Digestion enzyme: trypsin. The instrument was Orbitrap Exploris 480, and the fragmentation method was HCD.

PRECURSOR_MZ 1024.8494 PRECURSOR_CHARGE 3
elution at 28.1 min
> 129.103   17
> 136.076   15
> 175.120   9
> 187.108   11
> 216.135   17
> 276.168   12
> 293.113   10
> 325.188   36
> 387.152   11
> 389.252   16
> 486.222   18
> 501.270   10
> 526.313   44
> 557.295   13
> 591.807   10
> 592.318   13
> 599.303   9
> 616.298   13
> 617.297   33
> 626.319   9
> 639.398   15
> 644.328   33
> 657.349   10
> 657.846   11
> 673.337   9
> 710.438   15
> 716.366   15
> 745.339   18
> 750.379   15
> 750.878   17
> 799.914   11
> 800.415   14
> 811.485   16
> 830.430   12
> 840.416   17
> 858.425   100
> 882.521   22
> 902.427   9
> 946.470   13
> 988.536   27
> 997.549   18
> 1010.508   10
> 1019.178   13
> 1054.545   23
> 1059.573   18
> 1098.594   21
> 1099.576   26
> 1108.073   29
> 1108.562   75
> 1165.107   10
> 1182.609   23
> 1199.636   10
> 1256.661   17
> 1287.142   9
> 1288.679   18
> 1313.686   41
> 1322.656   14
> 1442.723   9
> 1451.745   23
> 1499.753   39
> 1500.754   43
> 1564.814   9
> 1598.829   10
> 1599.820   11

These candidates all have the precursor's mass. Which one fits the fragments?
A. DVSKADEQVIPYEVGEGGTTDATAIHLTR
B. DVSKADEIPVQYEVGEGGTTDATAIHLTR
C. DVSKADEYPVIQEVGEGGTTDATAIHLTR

Choice B, DVSKADEIPVQYEVGEGGTTDATAIHLTR. Matched b and y ions by option: 25 for A, 27 for B and 23 for C.

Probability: 0.99
Fragment annotation:
175.120 y1 +R
276.168 y2 +T
389.252 y3 +L
526.313 y4 +H
639.398 y5 +I
710.438 y6 +A
811.485 y7 +T
882.521 y8 +A
997.549 y9 +D
1098.594 y10 +T
1199.636 y11 +T
1256.661 y12 +G
1313.686 y13 +G
657.349 y13^2
1442.723 y14 +E
1499.753 y15 +G
750.379 y15^2
1598.829 y16 +V
799.914 y16^2
501.270 b5
616.298 b6 +D
745.339 b7 +E
858.425 b8 +I
1054.545 b10 +PV
1182.609 b11 +Q
591.807 b11^2
673.337 b12^2 +Y
840.416 b8-18
187.108 a2
830.430 a8
1019.178 p-17^3
216.135 internal SK
293.113 internal YE
325.188 internal PVQ
617.297 internal PVQYE
716.366 internal PVQYEV
136.076 imm. Y
657.846 y13^2+i
750.878 y15^2+i
800.415 y16^2+i
1500.754 y15+i
1599.820 y16+i
Likely also present: EADAVIYTQAGPEISVASTK, charge 2, m/z 1025.53; its peaks: b4 387.152, b5 486.222, b6 599.303, y10 988.536, y11 1059.573, y13 1288.679, y14 1451.745